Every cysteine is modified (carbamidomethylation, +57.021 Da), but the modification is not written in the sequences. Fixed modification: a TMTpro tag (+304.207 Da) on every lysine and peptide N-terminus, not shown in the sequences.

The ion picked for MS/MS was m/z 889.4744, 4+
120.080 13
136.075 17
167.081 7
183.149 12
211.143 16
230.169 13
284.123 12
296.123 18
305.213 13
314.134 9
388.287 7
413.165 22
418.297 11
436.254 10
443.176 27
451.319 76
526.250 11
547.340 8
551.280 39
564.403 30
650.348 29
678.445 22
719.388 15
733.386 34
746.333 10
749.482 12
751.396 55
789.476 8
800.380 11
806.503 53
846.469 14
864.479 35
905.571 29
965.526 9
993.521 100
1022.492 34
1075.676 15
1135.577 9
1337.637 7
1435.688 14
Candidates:
1. LEGDSTDLSDQIAELQAQIAELKM(+15.99)QLA (60%)
Peak labels: 1022.49 = b7, 719.39 = b4, 305.21 = whole tag, 418.30 = b1, 1135.58 = b8, 547.34 = b2, 1337.64 = b10

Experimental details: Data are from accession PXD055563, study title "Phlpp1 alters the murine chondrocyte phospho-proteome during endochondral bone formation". Organism: Mus musculus. Proteolysis: trypsin. The instrument was Orbitrap Fusion Lumos.